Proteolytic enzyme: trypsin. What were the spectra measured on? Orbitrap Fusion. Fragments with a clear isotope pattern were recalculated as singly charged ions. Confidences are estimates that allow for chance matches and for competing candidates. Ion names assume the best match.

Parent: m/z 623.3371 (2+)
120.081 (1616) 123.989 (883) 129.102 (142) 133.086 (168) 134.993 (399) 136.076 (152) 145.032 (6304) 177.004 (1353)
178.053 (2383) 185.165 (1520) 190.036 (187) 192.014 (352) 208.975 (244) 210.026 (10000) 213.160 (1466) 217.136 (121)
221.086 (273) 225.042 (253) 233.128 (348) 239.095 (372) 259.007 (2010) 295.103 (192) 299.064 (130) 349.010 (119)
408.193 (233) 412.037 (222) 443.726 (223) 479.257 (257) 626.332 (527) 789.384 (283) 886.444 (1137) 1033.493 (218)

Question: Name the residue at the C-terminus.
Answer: K, lysine.

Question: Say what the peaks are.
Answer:
* 479.26 = y5
* 626.33 = y6
* 789.38 = y7
* 886.44 = y8
* 443.73 = y8 2+
* 213.16 = b2
* 129.10 = y1-H2O
* 185.17 = a2
* 408.19 = int(FPY)
* 120.08 = Imm-F
* 136.08 = Imm-Y

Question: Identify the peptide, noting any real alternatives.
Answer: VLFPYFGGFAK
Match probability: 99%
Close rivals: -

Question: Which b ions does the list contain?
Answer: b2.

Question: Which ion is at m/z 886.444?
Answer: That's y8 at m/z 886.444, in other words the last 8 residues (PYFGGFAK), charge 1+.

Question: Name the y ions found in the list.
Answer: y5, y6, y7 and y8.

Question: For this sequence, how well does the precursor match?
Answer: The computed m/z is 623.3370; the error is therefore +0.2 ppm.